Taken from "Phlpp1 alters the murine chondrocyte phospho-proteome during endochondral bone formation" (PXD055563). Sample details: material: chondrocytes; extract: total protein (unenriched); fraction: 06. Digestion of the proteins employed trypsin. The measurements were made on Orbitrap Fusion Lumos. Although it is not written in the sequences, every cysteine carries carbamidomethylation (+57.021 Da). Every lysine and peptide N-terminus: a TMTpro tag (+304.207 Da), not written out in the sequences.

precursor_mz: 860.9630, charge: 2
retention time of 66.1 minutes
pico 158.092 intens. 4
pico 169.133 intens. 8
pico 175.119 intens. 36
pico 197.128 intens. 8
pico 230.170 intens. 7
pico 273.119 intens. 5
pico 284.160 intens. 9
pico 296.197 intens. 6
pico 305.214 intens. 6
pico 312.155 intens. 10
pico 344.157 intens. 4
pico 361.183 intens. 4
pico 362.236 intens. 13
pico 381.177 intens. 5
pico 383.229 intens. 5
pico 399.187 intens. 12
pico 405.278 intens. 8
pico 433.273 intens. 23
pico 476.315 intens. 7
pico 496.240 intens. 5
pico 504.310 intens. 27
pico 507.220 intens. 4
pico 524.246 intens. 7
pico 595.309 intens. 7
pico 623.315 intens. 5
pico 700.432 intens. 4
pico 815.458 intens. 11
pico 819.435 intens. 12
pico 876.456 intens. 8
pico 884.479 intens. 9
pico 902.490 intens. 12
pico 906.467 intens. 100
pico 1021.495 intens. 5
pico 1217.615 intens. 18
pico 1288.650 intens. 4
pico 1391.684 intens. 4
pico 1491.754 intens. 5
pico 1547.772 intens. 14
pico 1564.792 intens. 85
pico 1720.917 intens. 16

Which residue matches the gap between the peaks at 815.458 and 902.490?
The gap equals 87.032 and corresponds to serine (S), which has a residue mass of 87.032.

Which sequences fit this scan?
1) GAAPVDSPVVYADR (99%)

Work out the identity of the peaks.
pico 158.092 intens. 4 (y1-NH3+)
pico 169.133 intens. 8 (int PV-CO)
pico 175.119 intens. 36 (y1+)
pico 197.128 intens. 8 (int PV)
pico 230.170 intens. 7 (none)
pico 273.119 intens. 5 (y2-NH3+)
pico 284.160 intens. 9 (int SPV)
pico 296.197 intens. 6 (int PVV)
pico 305.214 intens. 6 (whole tag)
pico 312.155 intens. 10 (int PVD)
pico 344.157 intens. 4 (y3-NH3+)
pico 361.183 intens. 4 (y3+)
pico 362.236 intens. 13 (b1+)
pico 381.177 intens. 5 (none)
pico 383.229 intens. 5 (int SPVV)
pico 399.187 intens. 12 (int PVDS)
pico 405.278 intens. 8 (a2+)
pico 433.273 intens. 23 (b2+)
pico 476.315 intens. 7 (a3+)
pico 496.240 intens. 5 (int PVDSP)
pico 504.310 intens. 27 (b3+)
pico 507.220 intens. 4 (y4-NH3+)
pico 524.246 intens. 7 (y4+)
pico 595.309 intens. 7 (int PVDSPV)
pico 623.315 intens. 5 (y5+)
pico 700.432 intens. 4 (b5+)
pico 815.458 intens. 11 (b6+)
pico 819.435 intens. 12 (y7+)
pico 876.456 intens. 8 (none)
pico 884.479 intens. 9 (b7-H2O+)
pico 902.490 intens. 12 (b7+)
pico 906.467 intens. 100 (y8+)
pico 1021.495 intens. 5 (y9+)
pico 1217.615 intens. 18 (y11+)
pico 1288.650 intens. 4 (y12+)
pico 1391.684 intens. 4 (none)
pico 1491.754 intens. 5 (none)
pico 1547.772 intens. 14 (none)
pico 1564.792 intens. 85 (none)
pico 1720.917 intens. 16 (precursor+)